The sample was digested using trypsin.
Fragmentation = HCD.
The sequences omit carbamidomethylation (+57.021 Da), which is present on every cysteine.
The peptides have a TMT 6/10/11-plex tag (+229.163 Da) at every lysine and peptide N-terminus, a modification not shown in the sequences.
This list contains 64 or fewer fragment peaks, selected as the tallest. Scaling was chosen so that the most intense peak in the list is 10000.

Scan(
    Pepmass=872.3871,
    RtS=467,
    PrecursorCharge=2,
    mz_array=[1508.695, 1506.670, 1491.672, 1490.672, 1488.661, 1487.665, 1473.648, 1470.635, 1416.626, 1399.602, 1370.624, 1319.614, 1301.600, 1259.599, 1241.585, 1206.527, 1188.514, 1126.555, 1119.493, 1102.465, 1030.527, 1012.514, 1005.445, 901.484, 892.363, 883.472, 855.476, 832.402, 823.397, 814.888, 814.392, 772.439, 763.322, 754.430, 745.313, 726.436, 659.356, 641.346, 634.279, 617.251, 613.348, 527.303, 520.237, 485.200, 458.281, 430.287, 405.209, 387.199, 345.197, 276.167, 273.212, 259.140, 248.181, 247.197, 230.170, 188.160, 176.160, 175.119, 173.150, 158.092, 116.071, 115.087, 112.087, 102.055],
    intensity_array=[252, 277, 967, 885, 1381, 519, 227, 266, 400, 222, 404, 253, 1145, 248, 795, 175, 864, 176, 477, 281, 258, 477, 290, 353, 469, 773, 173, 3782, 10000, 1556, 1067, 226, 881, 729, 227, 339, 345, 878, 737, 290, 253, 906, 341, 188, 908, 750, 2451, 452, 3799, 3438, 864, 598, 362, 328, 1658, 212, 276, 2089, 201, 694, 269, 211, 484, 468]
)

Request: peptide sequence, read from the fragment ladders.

Since the precursor at m/z 872.3871 has charge 2+, its neutral mass is 1742.760 Da.

y ions in order from the C-terminus, measured from water plus a proton (19.018):
y1 175.119: +156.101 = R
y2 276.167: +101.048 = T
y3 405.209: +129.042 = E
y4 520.237: +115.028 = D
y5 634.279: +114.042 = N
y6 763.322: +129.043 = E
y7 892.363: +129.041 = E
y8 1005.445: +113.082 = L/I
y9 1119.493: +114.048 = N
Last y -> MH+ (whole peptide): 624.27 = an unassigned stretch

From a start of one proton (1.007), the b ions read from the N-terminal end:
b1 345.197: +344.190 = D with the terminal +229.16
b2 458.281: +113.084 = L/I

Between the cleavages of b 458.281 and y 1119.493, by the precursor mass: 167.00 = S(+79.97)

The peptide DIS[+79.9663]NLEENDETR is the match, with a theoretical mass of 1742.756 Da. Telling L from I takes more than these masses.

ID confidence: 99%
Annotation: 175.119 y1+ +R; 276.167 y2+ +T; 405.209 y3+ +E; 520.237 y4+ +D; 634.279 y5+ +N; 763.322 y6+ +E; 892.363 y7+ +E; 1005.445 y8+ +L; 1119.493 y9+ +N; 345.197 b1+ +D; 458.281 b2+ +I; 158.092 y1-NH3+; 259.140 y2-NH3+; 387.199 y3-H2O+; 617.251 y5-NH3+; 745.313 y6-H2O+; 1102.465 y9-NH3+; 1188.514 y10-H3PO4+; 1301.600 y11-H3PO4+; 527.303 b3-H3PO4+; 641.346 b4-H3PO4+; 754.430 b5-H3PO4+; 883.472 b6-H3PO4+; 1012.514 b7-H3PO4+; 1126.555 b8-H3PO4+; 1206.527 b8-H2O+; 1241.585 b9-H3PO4+; 1370.624 b10-H3PO4+; 430.287 a2+; 823.397 prec-H3PO4++; 102.055 E immonium; 112.087 R-NH3 immonium; 230.170 intact tag